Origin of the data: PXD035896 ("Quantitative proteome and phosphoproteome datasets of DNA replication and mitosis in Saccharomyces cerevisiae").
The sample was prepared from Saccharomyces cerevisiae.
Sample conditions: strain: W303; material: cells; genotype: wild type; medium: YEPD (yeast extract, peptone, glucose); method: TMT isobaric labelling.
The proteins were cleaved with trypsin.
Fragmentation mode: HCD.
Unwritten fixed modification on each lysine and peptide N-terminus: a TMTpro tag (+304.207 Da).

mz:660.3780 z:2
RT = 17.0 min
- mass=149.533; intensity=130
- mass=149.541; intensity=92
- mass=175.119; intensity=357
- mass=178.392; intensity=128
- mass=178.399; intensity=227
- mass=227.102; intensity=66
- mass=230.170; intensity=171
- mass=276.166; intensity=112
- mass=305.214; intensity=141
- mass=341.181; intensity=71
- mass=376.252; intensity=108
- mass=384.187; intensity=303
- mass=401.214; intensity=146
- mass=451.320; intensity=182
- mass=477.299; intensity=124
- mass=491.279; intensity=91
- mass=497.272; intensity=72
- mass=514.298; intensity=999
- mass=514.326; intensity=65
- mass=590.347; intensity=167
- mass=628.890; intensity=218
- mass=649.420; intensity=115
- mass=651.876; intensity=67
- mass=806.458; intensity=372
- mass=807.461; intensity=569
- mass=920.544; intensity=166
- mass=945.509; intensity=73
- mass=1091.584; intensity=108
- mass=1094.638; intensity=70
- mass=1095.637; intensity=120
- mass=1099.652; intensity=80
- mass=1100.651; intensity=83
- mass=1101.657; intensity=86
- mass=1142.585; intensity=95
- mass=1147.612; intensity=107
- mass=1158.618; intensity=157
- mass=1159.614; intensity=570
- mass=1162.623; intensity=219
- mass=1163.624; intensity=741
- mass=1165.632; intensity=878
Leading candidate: ATLTDLPER - 99%
Modified residues: only the fixed ones; Formula: C51[13C]7H99N13[15N]2O19; Calculated monoisotopic mass: 1318.7417 Da; Error: -0.2 ppm; Share of listed intensity explained: 30%; Cleavages seen: 5 of 8; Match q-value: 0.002; Protein match: Cytochrome c oxidase subunit 5B, mitochondrial (COX5B, P00425); Protein positions: 26-34; Species: Saccharomyces cerevisiae; Neutral mass: 1318.741 Da
Marked peaks:
175.119 y1
305.214 tag ion
376.252 b1
384.187 y3-NH3
401.214 y3
477.299 b2
497.272 y4-NH3
514.298 y4
806.458 b5